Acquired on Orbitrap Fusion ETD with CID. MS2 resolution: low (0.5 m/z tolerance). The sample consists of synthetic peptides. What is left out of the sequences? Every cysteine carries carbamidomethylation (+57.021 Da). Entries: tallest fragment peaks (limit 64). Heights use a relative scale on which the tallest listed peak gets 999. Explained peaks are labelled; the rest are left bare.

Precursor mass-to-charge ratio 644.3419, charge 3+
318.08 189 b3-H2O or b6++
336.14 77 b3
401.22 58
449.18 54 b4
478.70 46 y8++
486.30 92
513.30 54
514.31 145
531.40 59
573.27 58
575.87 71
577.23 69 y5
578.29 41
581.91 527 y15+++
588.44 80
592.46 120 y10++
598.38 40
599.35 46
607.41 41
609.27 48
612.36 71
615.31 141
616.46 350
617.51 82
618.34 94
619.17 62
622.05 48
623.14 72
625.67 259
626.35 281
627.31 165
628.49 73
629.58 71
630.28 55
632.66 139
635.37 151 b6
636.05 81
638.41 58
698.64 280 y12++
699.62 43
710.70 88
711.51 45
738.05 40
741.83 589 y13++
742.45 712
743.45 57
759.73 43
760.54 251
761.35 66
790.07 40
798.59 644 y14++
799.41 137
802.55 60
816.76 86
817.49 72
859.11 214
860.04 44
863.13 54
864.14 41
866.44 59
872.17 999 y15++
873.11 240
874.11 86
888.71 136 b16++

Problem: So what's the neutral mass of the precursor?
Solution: The calculation (m/z − 1.00728) × 3 returns 1930.004 Da.

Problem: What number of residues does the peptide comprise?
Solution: 17 residues in total.

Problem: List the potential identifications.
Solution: STFLSVINLLEHHANVH
Certainty: secure, 99%

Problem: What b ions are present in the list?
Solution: b3, b4, b6 and b16.

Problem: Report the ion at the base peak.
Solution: Peak m/z 872.17 -> y15++: the last 15 residues (FLSVINLLEHHANVH), charge 2+.